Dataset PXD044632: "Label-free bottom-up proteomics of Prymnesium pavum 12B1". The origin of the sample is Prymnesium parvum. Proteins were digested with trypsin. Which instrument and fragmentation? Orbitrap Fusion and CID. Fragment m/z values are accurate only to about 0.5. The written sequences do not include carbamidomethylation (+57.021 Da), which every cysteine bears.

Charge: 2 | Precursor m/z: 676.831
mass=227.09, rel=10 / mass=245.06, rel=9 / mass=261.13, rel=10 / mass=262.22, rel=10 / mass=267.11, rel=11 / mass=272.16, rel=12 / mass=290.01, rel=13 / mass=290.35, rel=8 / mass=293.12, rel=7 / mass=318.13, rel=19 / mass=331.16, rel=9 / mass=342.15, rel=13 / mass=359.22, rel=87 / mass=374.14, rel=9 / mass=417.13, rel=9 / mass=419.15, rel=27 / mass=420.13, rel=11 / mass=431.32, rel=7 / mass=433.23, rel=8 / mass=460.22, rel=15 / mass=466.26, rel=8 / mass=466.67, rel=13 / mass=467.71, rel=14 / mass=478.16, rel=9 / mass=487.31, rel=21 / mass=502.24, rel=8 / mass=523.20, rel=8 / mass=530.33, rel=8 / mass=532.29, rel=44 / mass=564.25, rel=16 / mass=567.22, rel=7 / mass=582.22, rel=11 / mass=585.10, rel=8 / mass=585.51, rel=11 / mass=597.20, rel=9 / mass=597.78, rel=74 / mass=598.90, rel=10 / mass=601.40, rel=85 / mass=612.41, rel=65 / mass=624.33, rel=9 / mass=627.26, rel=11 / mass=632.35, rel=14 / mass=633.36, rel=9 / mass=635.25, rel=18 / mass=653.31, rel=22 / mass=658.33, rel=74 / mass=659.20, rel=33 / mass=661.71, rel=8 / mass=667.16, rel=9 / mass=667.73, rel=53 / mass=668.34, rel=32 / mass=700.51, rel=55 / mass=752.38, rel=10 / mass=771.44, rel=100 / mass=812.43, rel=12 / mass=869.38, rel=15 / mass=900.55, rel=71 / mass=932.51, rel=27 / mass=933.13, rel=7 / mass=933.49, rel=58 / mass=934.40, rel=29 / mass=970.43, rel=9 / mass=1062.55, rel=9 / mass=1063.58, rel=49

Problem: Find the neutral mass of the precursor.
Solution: 1351.647 Da, calculated as (m/z − 1.00728) × 2.

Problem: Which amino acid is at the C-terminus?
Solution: Arginine, written R.

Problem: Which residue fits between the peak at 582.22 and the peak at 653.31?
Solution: For a gap of 71.09, the match is alanine (A), with residue mass 71.04.

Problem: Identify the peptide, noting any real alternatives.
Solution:
1. SAMYEAVNKPSR - firm, 99%

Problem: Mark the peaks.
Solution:
y2	262.22
b3-H2O	272.16
b3	290.01
y3	359.22
y4	487.31
y9^2+	532.29
b5-H2O	564.25
b5	582.22
y10^2+	597.78
y5	601.40
b6-H2O	635.25
b6	653.31
p-H2O^2+	667.73
y6	700.51
b7	752.38
y7	771.44
y8	900.55
y9	1063.58

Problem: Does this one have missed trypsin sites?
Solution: Missed cleavages: none.